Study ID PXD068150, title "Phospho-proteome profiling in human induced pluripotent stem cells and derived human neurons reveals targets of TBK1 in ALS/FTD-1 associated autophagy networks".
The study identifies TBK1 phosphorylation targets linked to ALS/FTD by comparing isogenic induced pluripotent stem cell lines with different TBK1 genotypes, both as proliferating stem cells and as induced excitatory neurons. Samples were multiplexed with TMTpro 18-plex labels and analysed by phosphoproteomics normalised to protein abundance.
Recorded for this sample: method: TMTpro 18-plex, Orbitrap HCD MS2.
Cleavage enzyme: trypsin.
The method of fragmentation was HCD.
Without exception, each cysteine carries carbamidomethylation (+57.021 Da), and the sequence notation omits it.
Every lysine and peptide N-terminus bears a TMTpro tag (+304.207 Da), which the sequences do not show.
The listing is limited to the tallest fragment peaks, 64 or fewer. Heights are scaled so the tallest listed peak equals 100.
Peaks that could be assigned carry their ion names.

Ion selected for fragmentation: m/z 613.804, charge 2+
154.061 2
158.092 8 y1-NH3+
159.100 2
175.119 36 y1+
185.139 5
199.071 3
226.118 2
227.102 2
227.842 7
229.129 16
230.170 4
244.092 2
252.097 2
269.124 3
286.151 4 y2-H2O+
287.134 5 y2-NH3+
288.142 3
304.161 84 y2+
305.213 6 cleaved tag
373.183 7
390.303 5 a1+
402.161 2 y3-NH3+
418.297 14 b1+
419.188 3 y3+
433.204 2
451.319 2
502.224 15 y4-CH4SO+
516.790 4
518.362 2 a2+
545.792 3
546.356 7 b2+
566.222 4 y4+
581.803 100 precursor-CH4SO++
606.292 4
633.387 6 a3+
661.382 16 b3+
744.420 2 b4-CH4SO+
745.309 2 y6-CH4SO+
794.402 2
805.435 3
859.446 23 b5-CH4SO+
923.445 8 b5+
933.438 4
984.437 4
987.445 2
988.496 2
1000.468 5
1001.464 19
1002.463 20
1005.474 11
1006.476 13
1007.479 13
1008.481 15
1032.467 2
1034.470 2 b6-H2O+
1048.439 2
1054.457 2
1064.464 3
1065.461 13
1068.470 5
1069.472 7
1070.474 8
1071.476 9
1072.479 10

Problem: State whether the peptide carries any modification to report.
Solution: Yes. Modification entry: oxidation on M4.

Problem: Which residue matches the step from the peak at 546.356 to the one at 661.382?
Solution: The gap equals 115.026 and corresponds to aspartate (D), which has a residue mass of 115.027.

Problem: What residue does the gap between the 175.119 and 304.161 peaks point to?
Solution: Taking the difference yields 129.042, in agreement with glutamate (E), residue mass 129.043.

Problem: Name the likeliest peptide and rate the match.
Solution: LQDM(ox)DER
Est. probability: 0.99

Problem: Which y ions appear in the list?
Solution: y1, y2, y3 and y4.

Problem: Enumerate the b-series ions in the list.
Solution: b1, b2, b3 and b5.